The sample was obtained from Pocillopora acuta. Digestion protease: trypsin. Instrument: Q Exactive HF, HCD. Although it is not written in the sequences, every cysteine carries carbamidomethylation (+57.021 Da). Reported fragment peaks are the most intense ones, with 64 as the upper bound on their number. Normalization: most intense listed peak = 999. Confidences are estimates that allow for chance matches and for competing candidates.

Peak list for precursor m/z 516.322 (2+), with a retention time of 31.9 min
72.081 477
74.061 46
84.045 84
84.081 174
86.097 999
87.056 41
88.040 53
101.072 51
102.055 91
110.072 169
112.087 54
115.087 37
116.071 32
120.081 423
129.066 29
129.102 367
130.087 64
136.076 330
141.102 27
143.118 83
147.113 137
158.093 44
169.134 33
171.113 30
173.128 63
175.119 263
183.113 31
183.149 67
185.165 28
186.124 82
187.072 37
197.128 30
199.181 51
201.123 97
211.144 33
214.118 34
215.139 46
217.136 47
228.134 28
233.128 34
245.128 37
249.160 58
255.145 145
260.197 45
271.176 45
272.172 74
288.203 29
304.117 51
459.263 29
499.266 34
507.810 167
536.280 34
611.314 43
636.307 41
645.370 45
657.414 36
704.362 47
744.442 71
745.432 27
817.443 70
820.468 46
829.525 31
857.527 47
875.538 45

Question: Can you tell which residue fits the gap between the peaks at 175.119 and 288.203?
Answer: Between the peaks lies a gap of 113.084, matching leucine or isoleucine (L/I), for which the residue mass is 113.084.

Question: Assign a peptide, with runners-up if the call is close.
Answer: RLEVFVLR, 90%; or RLLIM(+15.99)TIR, 5%

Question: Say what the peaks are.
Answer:
- 86.097: imm(L/I)
- 72.081: imm(V)
- 120.081: imm(F)
- 175.119: y1
- 507.810: prec-NH3^2
- 102.055: imm(E)
- 84.045: imm(E-H2O)
- 744.442: b6
- 112.087: imm(R-NH3)
- 857.527: b7
- 271.176: y2-NH3
- 645.370: b5
- 875.538: y7
- 158.093: y1-NH3
- 829.525: a7
- 288.203: y2
- 745.432: y6-NH3

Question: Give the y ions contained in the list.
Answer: y1, y2 and y7.